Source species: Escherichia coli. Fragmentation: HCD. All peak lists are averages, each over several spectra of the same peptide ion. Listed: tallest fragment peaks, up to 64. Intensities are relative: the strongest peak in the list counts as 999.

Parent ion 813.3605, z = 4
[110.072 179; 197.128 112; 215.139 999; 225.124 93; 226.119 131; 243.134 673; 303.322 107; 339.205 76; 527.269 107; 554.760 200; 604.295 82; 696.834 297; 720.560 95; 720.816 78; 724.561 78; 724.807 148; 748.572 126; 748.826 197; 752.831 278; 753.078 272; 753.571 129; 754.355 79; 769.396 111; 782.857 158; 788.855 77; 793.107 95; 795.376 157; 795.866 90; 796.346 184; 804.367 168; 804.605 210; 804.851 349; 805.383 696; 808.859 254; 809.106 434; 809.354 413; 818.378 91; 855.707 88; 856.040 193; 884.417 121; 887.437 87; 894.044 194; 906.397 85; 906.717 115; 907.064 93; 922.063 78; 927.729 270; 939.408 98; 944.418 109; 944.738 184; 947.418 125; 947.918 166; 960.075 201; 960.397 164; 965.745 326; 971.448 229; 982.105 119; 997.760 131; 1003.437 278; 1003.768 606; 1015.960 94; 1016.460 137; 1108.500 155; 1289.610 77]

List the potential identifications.
EILNTDSM[Oxidation]HYHGSNAGN[Deamidated]GGAVHSDEIASHGR
Confidence: almost certain

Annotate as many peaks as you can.
110.072 imm. H, 215.139 a2, 225.124 b2-18, 243.134 b2, 527.269 y5, 554.760 y10^2, 604.295 y11^2, 696.834 y14^2, 724.561 y28^4, 724.807 y28^4 iso1, 752.831 y29^4, 753.078 y29^4 iso1, 754.355 y15^2, 769.396 y7, 782.857 y16^2, 808.859 precursor-18^4, 809.106 precursor-17^4, 809.354 precursor-17^4 iso1, 818.378 y17^2, 855.707 y25^3, 856.040 y25^3 iso1, 884.417 y8, 894.044 y26^3, 927.729 y27^3, 947.418 y20^2, 947.918 y20^2 iso1, 965.745 y28^3, 971.448 y9, 1003.437 y29^3, 1003.768 y29^3 iso1, 1015.960 y21^2, 1016.460 y21^2 iso1